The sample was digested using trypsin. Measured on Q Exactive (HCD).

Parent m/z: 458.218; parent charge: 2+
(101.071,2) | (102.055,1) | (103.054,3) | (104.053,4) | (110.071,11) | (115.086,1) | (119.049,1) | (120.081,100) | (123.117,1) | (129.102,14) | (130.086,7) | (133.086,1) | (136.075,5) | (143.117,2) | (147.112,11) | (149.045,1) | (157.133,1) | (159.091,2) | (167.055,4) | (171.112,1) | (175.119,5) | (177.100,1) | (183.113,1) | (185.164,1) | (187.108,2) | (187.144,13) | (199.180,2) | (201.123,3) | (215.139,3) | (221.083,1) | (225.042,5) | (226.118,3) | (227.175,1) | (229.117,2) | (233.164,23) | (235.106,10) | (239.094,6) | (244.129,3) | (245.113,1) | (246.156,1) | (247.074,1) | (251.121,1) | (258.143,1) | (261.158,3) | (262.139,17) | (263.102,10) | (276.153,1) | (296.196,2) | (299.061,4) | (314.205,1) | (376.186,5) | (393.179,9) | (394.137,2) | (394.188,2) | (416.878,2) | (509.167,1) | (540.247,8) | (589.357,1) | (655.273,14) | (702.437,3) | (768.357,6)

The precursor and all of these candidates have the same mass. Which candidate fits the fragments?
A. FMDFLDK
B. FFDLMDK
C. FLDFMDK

Selected: C, FLDFMDK. In terms of matched b and y ions, the counts are 4 for A, 4 for B and 8 for C.

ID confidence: near certain
Fragment ions: 120.081 -> immonium F, 233.164 -> a2, 262.139 -> y2, 129.102 -> y1-18, 655.273 -> y5, 147.112 -> y1, 235.106 -> int. DF-28, 263.102 -> int. DF, 393.179 -> y3, 540.247 -> y4, 130.086 -> y1-17, 768.357 -> y6, 376.186 -> b3, 104.053 -> immonium M, 261.158 -> b2, 244.129 -> y2-18, 201.123 -> int. LD-28, 229.117 -> int. LD, 247.074 -> int. MD, 245.113 -> y2-17, 509.167 -> int. DFMD